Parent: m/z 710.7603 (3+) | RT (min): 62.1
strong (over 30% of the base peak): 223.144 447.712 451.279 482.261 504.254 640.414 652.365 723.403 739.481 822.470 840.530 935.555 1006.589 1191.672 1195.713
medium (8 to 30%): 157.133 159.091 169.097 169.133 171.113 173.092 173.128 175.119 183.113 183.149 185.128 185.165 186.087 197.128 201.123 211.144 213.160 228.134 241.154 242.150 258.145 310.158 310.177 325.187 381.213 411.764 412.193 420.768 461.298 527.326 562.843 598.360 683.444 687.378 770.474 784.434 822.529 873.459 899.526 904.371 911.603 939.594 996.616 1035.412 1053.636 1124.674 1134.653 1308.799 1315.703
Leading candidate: LRSLGIVTVGGAALVAGITAYK (0.99)
Mods: none
Formula: C97H168N26O27
Precursor error: +0.9 ppm
Share of listed intensity explained: 68%
Bond coverage: 15 of 21
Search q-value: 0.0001
Taxon: Drosophila melanogaster
Precursor neutral mass: 2129.259 Da
Fragment annotation:
mz,ion
157.133,int AL-CO
171.113,int LG
173.092,int TA
173.128,int SL-CO
183.113,int SL-H2O
185.128,int AL
185.165,int IV-CO
186.087,int GGA
201.123,int SL
213.160,int IV
228.134,int VAG
242.150,int AGI
258.145,int SLG
310.177,y(2)
381.213,y(3)
411.764,b(8)-H2O++
420.768,b(8)++
461.298,b(9)-H2O++
482.261,y(4)
527.326,b(5)
562.843,b(12)++
598.360,b(13)++
640.414,b(6)
652.365,y(6)
723.403,y(7)
739.481,b(7)
822.470,y(8)
840.530,b(8)
911.603,a(9)
935.555,y(9)
939.594,b(9)
996.616,b(10)
1006.589,y(10)
1053.636,b(11)
1124.674,b(12)
1134.653,y(12)
1191.672,y(13)
1195.713,b(13)
1308.799,b(14)

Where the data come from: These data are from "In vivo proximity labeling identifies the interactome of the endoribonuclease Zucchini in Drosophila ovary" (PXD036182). The sample was sourced from Drosophila melanogaster. Sample conditions: material: ovary; genotype: transgenic Zucchini-TurboID; treatment: bait: Zucchini-TurboID; extract: streptavidin-enriched biotinylated peptides. Peptides were produced with trypsin as the protease. Instrument used: Orbitrap Eclipse. Fragmentation used: HCD.